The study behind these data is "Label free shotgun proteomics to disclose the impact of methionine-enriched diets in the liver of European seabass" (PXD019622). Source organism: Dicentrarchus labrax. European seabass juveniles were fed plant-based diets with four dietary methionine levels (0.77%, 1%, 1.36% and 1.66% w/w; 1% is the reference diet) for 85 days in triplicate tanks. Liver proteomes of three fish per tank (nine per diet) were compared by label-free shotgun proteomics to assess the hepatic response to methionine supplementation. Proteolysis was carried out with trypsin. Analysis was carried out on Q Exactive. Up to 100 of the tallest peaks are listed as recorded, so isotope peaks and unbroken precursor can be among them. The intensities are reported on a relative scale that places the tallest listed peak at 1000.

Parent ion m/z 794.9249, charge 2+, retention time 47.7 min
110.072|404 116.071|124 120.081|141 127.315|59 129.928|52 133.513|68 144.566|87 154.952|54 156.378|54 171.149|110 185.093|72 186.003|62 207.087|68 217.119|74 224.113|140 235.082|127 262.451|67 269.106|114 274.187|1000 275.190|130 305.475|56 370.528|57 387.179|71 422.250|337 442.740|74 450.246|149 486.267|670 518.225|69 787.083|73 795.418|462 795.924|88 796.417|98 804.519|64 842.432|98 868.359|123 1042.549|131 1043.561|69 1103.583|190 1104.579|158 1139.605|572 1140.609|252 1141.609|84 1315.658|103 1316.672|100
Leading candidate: VVNHPSLLQDPDVR (0.90)
Modified residues: none; Chemical formula: C69H113N21O22; Precursor mass error: -1.0 ppm; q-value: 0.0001; Source protein: Sorting nexin-1 (snx1a, A0A8C4IS51); Position in protein: 527-540; Taxon: Dicentrarchus labrax; Neutral mass: 1587.835 Da; Order not shown by the fragments: V1-H4, S6-L7, L8-D10, P11-D12, V13-R14
Identified fragments: immonium H (110.072), a(2) (171.149), PS internal (185.093), y(2) (274.187), y(2) isotope (275.190), a(4) (422.250), b(4) (450.246), y(4) (486.267), y(7) (842.432), y(9) (1042.549), y(9) isotope (1043.561), b(10) (1103.583), b(10) isotope (1104.579), y(10) (1139.605), y(10) isotope (1140.609), y(10) 2nd isotope (1141.609), b(12) (1315.658), b(12) isotope (1316.672)